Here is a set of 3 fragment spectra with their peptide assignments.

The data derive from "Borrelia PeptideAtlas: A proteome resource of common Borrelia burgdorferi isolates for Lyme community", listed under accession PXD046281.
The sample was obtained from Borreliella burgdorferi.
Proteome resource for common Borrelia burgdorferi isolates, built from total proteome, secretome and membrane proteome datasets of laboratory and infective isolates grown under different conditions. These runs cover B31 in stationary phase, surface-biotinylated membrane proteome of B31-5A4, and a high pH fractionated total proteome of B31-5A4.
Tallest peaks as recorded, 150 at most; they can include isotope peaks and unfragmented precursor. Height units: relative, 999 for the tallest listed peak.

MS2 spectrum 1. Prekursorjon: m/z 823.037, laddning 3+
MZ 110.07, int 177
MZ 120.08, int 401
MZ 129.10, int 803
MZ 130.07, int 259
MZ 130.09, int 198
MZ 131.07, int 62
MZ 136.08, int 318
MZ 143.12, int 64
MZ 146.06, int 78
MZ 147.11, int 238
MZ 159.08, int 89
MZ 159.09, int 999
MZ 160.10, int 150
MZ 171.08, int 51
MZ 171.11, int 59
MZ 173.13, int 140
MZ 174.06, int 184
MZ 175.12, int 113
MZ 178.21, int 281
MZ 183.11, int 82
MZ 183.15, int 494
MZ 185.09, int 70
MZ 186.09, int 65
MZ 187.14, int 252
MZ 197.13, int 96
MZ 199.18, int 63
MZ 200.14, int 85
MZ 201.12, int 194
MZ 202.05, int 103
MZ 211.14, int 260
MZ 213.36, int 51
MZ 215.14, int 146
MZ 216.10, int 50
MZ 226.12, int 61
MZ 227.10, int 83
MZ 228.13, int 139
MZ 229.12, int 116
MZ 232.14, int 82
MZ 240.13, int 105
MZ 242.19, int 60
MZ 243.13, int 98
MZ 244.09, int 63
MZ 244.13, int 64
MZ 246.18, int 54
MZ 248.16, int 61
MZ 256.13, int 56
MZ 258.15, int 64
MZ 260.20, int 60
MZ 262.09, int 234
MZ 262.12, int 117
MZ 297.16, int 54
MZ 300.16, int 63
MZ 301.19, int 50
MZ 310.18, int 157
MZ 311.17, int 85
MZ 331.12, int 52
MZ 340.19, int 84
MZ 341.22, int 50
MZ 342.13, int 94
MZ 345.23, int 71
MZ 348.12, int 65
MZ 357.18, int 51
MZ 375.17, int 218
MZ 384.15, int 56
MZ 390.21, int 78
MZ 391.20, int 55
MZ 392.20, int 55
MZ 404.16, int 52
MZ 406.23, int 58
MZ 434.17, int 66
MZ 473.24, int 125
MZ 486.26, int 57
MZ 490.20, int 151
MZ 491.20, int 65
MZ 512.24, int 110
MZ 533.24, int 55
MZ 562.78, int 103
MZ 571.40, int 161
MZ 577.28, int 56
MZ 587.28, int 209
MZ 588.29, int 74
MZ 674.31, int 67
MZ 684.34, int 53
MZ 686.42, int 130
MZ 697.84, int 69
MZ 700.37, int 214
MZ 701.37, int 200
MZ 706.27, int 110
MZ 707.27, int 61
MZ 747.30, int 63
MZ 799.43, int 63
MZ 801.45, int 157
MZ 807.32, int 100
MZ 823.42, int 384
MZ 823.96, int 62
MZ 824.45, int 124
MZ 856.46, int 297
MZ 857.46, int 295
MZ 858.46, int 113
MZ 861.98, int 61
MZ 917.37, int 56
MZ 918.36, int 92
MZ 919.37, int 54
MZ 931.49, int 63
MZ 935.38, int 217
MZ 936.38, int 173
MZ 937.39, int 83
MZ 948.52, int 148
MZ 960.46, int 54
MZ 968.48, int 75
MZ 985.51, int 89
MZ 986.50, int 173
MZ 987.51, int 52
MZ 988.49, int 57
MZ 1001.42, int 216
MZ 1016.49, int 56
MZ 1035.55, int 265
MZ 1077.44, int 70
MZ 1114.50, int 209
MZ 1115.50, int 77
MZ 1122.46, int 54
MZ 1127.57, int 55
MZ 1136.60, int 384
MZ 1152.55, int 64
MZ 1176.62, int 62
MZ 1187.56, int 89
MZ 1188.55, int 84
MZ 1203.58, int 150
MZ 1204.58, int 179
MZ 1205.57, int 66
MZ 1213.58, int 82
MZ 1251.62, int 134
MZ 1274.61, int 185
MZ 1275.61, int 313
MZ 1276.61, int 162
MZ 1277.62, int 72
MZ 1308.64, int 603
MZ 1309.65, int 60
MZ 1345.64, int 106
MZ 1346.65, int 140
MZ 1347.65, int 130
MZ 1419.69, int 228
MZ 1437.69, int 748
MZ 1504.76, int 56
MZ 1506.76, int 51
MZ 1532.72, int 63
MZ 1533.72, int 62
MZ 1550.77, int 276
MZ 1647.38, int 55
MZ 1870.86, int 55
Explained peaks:
mz,ion
147.11,y1
310.18,y2
473.24,y3
587.28,y4
700.37,y5
799.43,y6
856.46,y7
985.51,y8
262.09,b2
375.17,b3
490.20,b4
706.27,b6
807.32,b7
935.38,b8
129.10,y1-H2O
130.09,y1-NH3
968.48,y8-NH3
311.17,b3-CH4SO
917.37,b8-H2O
918.36,b8-NH3
391.20,int LNY
136.08,immonium Y
159.09,immonium W
160.10,immonium W isotope
491.20,b4 isotope
588.29,y4 isotope
701.37,y5 isotope
707.27,b6 isotope
857.46,y7 isotope
858.46,y7 2nd isotope
919.37,b8-NH3 isotope
936.38,b8 isotope
937.39,b8 2nd isotope
986.50,y8 isotope
987.51,y8 2nd isotope
Rank 1: M[+15.9949]NIDTDTQW[+15.9949]AAW[+15.9949]EGVLNYYK at M+1 (0.99)
Elemental formula: C110H156N26O37S

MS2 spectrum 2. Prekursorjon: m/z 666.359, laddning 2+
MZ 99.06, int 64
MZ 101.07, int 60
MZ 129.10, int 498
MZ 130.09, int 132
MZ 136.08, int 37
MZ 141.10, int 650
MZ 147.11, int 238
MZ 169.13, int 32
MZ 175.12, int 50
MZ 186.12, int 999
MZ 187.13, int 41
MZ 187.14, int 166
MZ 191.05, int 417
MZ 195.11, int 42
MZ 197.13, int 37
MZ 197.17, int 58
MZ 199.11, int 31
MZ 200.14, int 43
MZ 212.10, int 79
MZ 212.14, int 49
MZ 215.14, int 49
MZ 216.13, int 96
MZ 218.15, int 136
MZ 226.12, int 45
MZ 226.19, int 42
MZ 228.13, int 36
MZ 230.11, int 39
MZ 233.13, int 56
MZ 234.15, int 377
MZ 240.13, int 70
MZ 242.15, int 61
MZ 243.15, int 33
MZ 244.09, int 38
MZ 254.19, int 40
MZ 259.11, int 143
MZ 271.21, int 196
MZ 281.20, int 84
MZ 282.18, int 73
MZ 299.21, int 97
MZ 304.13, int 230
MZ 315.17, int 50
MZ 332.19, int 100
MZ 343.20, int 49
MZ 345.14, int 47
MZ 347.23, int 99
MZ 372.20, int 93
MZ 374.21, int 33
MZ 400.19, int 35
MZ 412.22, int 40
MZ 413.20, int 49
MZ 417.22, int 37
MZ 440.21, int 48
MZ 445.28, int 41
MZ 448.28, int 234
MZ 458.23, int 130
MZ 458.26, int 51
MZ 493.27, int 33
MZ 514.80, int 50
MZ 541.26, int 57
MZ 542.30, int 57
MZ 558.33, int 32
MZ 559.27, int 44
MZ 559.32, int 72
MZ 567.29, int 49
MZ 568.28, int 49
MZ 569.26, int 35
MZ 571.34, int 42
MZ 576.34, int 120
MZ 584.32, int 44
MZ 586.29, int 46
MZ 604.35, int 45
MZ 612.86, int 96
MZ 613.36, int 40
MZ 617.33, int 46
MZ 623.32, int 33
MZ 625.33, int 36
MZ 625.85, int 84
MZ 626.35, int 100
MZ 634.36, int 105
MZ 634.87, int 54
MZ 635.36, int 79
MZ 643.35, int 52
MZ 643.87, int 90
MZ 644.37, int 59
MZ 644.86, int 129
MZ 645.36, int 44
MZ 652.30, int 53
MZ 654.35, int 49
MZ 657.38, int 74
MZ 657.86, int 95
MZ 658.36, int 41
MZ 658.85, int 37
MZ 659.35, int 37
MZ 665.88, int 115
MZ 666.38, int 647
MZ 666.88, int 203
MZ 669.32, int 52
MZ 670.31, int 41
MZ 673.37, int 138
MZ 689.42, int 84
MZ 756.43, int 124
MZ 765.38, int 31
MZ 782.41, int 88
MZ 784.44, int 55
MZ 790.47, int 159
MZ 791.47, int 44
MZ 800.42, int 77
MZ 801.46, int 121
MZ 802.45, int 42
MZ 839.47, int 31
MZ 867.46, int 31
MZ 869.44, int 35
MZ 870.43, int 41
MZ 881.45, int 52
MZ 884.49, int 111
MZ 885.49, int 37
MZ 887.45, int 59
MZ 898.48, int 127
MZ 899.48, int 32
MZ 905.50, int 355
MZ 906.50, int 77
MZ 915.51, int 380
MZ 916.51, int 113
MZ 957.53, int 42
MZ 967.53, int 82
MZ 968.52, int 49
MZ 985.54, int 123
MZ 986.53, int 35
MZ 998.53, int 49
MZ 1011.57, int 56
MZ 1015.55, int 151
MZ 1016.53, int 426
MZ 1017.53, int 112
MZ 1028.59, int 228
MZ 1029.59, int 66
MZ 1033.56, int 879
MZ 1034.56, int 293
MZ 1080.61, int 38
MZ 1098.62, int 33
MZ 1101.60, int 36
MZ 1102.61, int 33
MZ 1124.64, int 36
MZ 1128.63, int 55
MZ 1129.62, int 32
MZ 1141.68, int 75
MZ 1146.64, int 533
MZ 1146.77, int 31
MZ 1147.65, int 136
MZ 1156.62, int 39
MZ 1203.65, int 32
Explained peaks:
mz,ion
147.11,y1
218.15,y2
332.19,y3
445.28,y4
559.32,y5
673.37,y6
801.46,y7
915.51,y8
458.26,y8++
1028.59,y9
514.80,y9++
1141.68,y10
571.34,y10++
129.10,y1-H2O
130.09,y1-NH3
200.14,y2-H2O
315.17,y3-NH3
542.30,y5-NH3
784.44,y7-NH3
898.48,y8-NH3
1011.57,y9-NH3
1124.64,y10-NH3
899.48,y8-NH3 isotope
916.51,y8 isotope
1029.59,y9 isotope
Rank 1: [+42.0106]-M[+15.9949]LLNKNNLNAK at M+1 (0.90)
Elemental formula: C56H99N17O18S

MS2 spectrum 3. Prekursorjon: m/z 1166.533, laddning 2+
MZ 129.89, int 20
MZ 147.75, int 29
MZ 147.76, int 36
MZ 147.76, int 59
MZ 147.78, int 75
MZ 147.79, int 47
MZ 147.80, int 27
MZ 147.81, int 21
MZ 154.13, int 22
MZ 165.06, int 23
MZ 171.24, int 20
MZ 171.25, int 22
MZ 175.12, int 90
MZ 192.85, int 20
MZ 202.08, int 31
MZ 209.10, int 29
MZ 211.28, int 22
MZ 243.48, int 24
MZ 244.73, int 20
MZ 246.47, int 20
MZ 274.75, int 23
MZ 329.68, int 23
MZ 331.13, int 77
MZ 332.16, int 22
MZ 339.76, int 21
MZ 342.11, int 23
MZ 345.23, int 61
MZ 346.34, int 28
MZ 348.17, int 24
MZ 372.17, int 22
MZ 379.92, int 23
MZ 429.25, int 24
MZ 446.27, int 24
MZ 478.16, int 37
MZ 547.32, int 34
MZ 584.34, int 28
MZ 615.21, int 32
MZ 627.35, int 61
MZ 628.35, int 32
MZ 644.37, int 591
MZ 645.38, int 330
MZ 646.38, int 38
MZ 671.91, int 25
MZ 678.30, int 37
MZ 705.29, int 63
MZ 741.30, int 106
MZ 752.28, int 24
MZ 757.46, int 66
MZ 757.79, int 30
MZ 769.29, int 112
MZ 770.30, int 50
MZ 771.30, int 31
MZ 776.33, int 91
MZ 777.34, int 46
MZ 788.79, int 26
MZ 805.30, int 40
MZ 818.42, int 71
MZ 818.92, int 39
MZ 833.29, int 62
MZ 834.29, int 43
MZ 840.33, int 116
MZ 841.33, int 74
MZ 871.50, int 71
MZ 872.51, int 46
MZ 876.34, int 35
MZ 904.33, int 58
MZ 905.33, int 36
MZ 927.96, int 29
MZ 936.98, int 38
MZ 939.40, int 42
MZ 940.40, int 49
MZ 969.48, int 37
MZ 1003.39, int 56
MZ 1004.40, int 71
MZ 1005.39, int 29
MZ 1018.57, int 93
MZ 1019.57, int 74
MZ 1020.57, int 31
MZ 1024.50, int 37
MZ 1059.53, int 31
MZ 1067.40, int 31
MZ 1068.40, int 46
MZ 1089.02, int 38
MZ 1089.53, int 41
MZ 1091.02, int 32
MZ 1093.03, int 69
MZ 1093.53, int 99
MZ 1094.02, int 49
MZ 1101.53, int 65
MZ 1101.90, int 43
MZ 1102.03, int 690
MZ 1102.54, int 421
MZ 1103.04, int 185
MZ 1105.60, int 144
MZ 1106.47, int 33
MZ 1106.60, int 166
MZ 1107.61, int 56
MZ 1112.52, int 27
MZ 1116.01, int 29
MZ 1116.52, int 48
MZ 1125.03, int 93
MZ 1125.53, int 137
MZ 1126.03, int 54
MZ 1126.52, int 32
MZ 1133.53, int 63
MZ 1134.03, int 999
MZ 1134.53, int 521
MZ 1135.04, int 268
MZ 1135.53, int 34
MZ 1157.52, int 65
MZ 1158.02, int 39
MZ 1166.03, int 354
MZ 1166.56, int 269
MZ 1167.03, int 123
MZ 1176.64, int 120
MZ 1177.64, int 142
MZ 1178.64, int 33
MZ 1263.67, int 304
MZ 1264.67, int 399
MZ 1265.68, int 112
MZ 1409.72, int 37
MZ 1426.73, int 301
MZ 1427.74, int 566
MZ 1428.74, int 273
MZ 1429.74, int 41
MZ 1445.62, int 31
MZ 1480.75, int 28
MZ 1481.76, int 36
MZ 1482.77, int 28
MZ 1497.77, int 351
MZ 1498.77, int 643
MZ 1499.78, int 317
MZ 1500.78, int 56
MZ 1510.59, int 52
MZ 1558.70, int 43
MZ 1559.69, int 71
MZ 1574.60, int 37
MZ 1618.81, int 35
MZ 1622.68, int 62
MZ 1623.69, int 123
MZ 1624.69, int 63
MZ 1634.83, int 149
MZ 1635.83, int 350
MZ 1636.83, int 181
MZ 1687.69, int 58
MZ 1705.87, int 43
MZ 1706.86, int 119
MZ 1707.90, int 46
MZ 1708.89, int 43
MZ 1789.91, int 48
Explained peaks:
mz,ion
175.12,y1
345.23,y3
446.27,y4
547.32,y5
644.37,y6
757.46,y7
871.50,y8
1018.57,y9
1105.60,y10
1176.64,y11
1263.67,y12
1426.73,y13
1497.77,y14
1634.83,y15
1705.87,y16
202.08,b2
331.13,b3
478.16,b4
833.29,b7
904.33,b8
1067.40,b9
429.25,y4-NH3
627.35,y6-NH3
1480.75,y14-NH3
769.29,b7-CH4SO
840.33,b8-CH4SO
1003.39,b9-CH4SO
1622.68,b15-CH4SO
805.30,a7
876.34,a8
1133.53,p-CH4SO++
372.17,int HAY
628.35,y6-NH3 isotope
645.38,y6 isotope
646.38,y6 2nd isotope
770.30,b7-CH4SO isotope
771.30,b7-CH4SO 2nd isotope
834.29,b7 isotope
841.33,b8-CH4SO isotope
872.51,y8 isotope
905.33,b8 isotope
1004.40,b9-CH4SO isotope
1005.39,b9-CH4SO 2nd isotope
1019.57,y9 isotope
1020.57,y9 2nd isotope
1068.40,b9 isotope
1106.60,y10 isotope
1107.61,y10 2nd isotope
1134.03,p-CH4SO++ isotope
1134.53,p-CH4SO++ 2nd isotope
1135.04,p-CH4SO++ 3rd isotope
1177.64,y11 isotope
1178.64,y11 2nd isotope
1264.67,y12 isotope
1265.68,y12 2nd isotope
1427.74,y13 isotope
1428.74,y13 2nd isotope
1429.74,y13 3rd isotope
1481.76,y14-NH3 isotope
1482.77,y14-NH3 2nd isotope
1498.77,y14 isotope
1499.78,y14 2nd isotope
1500.78,y14 3rd isotope
1623.69,b15-CH4SO isotope
1624.69,b15-CH4SO 2nd isotope
1635.83,y15 isotope
1636.83,y15 2nd isotope
1706.86,y16 isotope
Rank 1: SNEM[+15.9949]M[+15.9949]AHAYSASFNIPTTGLR at M+2 (0.99)
Elemental formula: C98H152N28O34S2